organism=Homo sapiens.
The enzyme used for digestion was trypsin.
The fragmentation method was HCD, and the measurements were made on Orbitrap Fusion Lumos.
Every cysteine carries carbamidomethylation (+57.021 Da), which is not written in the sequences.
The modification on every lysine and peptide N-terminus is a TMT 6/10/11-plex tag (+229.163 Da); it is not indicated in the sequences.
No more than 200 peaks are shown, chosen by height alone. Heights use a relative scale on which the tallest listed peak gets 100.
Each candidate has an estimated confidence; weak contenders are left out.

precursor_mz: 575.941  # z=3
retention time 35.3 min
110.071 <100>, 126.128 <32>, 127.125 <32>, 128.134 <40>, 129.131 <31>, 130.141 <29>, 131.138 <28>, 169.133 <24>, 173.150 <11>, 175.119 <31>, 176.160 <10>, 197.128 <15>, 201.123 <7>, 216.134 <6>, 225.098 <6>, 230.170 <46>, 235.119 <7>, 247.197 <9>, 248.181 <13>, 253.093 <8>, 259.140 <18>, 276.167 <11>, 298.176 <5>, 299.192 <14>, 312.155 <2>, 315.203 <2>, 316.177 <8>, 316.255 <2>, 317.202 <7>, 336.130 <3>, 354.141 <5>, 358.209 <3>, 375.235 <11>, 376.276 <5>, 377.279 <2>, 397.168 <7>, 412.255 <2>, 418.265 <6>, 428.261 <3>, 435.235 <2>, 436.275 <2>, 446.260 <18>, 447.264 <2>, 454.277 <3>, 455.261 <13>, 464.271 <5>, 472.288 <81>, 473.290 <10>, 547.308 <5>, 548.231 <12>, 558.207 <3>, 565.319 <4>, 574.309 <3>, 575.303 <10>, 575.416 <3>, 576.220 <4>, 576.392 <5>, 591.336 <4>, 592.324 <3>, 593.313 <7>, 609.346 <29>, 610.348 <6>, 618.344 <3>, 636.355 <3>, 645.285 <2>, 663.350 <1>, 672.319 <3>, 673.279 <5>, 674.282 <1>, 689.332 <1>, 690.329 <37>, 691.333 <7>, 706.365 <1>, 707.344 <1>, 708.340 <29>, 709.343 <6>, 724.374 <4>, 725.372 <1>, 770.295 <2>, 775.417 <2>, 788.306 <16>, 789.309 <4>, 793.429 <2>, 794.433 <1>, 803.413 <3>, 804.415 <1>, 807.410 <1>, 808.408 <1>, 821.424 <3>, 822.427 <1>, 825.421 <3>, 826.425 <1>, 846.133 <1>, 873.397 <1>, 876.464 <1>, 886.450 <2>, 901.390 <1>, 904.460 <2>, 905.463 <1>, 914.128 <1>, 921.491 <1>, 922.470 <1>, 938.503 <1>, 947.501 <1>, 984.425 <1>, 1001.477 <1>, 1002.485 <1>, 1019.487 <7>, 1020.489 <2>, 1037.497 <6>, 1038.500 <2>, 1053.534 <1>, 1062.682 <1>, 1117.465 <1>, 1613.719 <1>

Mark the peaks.
175.119: y1 +R, 276.167: y2 +T, 375.235: y3 +V, 472.288: y4 +P, 609.346: y5 +H, 724.374: y6 +D, 825.421: y7 +T, 938.503: y8 +L, 1053.534: y9 +D, 397.168: b1 +S(+79.97), 673.279: b3 +FE, 788.306: b4 +D, 901.390: b5 +L, 1117.465: b7 +TD, 259.140: y2-NH3, 358.209: y3-NH3, 454.277: y4-H2O, 455.261: y4-NH3, 591.336: y5-H2O, 592.324: y5-NH3, 706.365: y6-H2O, 707.344: y6-NH3, 807.410: y7-H2O, 446.260: b2-H3PO4, 690.329: b4-H3PO4, 770.295: b4-H2O, 803.413: b5-H3PO4, 904.460: b6-H3PO4, 984.425: b6-H2O, 1019.487: b7-H3PO4, 645.285: a3, 873.397: a5, 169.133: internal PV-CO, 197.128: internal PV, 201.123: internal VT, 225.098: internal DH-CO, 235.119: internal HP, 253.093: internal DH, 298.176: internal PVT, 336.130: internal TDH-H2O, 354.141: internal TDH, 435.235: internal HPVT, 110.071: imm(H), 230.170: intact tag, 126.128: reporter, 127.125: reporter, 128.134: reporter, 129.131: reporter, 130.141: reporter, 131.138: reporter, 447.264: b2-H3PO4+i, 473.290: y4+i, 610.348: y5+i, 674.282: b3+i, 691.333: b4-H3PO4+i, 725.372: y6+i, 789.309: b4+i, 804.415: b5-H3PO4+i, 808.408: y7-H2O+i, 826.425: y7+i, 905.463: b6-H3PO4+i, 1020.489: b7-H3PO4+i

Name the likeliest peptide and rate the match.
#1 S(+79.97)FEDLTDHPVTR [0.99]

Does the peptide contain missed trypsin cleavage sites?
None present.

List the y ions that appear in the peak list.
y1, y2, y3, y4, y5, y6, y7, y8 and y9.

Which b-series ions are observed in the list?
b1, b3, b4, b5 and b7.